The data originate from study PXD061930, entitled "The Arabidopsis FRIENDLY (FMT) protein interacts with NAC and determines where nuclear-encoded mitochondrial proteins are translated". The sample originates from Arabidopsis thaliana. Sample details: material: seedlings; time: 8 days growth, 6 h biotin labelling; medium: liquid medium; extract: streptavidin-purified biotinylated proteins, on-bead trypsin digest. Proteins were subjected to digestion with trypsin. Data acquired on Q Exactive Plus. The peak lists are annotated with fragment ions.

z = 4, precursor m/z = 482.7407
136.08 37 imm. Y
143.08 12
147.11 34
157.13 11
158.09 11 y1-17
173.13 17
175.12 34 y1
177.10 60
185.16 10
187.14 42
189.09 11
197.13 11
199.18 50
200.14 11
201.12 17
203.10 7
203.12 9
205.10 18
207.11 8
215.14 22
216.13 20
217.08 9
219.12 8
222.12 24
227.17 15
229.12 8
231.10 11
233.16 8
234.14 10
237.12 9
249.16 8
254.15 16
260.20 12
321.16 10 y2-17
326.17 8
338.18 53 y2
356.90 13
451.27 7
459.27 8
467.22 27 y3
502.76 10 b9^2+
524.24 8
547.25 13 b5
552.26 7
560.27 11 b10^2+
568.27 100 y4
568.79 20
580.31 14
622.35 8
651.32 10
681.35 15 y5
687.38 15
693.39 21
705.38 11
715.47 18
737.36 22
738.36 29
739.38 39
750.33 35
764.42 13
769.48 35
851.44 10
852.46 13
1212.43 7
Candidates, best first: {"KTMADKLTDDQITEYR": "confident, 99%"}
Elemental formula: C81H134N22O30S
Calculated monoisotopic mass: 1926.9357 Da
Error: -1.0 ppm
Cleavages seen: 8 of 15
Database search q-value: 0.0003
Residues whose order the peaks leave open: K1-D5, K6-D9